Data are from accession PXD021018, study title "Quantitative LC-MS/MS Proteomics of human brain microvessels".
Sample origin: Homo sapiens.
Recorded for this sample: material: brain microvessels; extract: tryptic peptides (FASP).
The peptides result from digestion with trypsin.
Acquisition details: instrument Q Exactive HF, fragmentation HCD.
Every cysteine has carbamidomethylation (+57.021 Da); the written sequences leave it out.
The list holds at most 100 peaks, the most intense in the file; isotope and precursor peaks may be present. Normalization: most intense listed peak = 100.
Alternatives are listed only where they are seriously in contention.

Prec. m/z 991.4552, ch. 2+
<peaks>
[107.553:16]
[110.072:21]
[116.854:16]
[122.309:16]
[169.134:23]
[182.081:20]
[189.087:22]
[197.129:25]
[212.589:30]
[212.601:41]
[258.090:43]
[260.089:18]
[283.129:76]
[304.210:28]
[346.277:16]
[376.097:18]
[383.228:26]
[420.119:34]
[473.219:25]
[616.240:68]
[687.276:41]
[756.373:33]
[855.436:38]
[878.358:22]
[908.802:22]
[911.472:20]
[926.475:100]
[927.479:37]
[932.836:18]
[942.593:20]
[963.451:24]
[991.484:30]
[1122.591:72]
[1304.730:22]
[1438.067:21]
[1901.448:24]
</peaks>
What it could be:
1. KSPCPSVVAPVCGSDASTY	90%
Mods: only the fixed ones | Mass error: +1.9 ppm | Share of listed intensity explained: 49% | Taxon: Homo sapiens
Peak labels:
182.081: y1
260.089: internal-GSD
283.129: y2
383.228: internal-PSVV
420.119: internal-CGSD
473.219: b4
616.240: internal-PVCGSD
756.373: b7
855.436: b8
926.475: b9
927.479: b9 M+1
1122.591: b11